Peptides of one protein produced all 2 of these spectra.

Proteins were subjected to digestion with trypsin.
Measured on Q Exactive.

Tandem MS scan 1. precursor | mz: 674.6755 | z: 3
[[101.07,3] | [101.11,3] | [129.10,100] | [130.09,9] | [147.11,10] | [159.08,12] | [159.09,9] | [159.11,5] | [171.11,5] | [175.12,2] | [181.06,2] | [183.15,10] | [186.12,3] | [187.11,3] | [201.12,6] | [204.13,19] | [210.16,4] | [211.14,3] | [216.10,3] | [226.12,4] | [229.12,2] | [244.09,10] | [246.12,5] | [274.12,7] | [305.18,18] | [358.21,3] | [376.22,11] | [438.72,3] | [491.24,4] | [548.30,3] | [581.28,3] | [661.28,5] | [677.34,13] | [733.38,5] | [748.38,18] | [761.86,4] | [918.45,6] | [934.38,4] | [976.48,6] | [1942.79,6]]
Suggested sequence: KVSWSSDKQDIASVDATGK (0.99)
Annotated peaks: [(129.10, "y_1-H2O"), (204.13, "y_2"), (748.38, "y_8"), (305.18, "y_3"), (677.34, "y_7"), (159.08, "int(AS)"), (376.22, "y_4"), (244.09, "int(QD)"), (147.11, "y_1"), (130.09, "y_1-NH3"), (159.09, "immonium W"), (918.45, "b_8"), (976.48, "y_10"), (201.12, "int(DI-CO)"), (246.12, "y_5++"), (210.16, "b_2-H2O"), (491.24, "y_5"), (101.07, "immonium Q"), (581.28, "b_10++"), (358.21, "y_4-H2O"), (186.12, "y_2-H2O"), (187.11, "y_2-NH3"), (211.14, "b_2-NH3"), (101.11, "a_1"), (229.12, "int(DI)")]

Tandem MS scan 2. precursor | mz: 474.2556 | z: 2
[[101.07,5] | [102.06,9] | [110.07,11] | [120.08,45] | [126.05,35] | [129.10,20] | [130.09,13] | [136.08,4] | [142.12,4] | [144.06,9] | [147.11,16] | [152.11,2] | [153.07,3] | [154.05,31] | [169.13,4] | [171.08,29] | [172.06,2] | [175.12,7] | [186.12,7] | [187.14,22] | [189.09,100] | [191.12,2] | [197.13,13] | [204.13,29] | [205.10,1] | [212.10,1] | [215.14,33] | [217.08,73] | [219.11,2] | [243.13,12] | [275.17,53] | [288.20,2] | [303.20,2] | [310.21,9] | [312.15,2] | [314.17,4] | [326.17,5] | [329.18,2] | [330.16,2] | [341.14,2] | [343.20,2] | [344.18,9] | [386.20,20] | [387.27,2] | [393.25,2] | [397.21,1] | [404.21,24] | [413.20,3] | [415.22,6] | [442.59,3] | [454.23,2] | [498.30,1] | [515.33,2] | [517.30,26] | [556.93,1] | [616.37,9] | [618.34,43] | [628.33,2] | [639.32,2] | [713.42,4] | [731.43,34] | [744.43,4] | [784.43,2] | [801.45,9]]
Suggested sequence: SELTLEAGK (0.99)
Annotated peaks: [(189.09, "a_2"), (217.08, "b_2"), (275.17, "y_3"), (618.34, "y_6"), (731.43, "y_7"), (215.14, "int(LT)"), (204.13, "y_2"), (517.30, "y_5"), (404.21, "y_4"), (187.14, "int(LT-CO)"), (129.10, "y_1-H2O"), (386.20, "y_4-H2O"), (147.11, "y_1"), (130.09, "y_1-NH3"), (197.13, "int(LT-H2O)"), (243.13, "int(EL)"), (344.18, "int(ELT)"), (102.06, "immonium E"), (186.12, "y_2-H2O"), (415.22, "int(TLEA)"), (326.17, "int(ELT-H2O)"), (314.17, "int(LEA)"), (713.42, "y_7-H2O"), (413.20, "b_4-H2O"), (312.15, "b_3-H2O"), (330.16, "b_3")]
Probable co-eluting peptide: FGQTQVLR (2+), giving y_1 175.12, b_2 205.10, y_2 288.20, y_3 387.27, y_4 515.33, y_5 616.37, y_6 744.43, y_7 801.45

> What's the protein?
BIG2 domain-containing protein (HMPREF9195_01118, A0AA87TEW6, Treponema medium).

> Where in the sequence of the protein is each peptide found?
SELTLEAGK (49-57), KVSWSSDKQDIASVDATGK (74-92).

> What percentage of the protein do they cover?
covered=28; length=711 residues; coverage=4%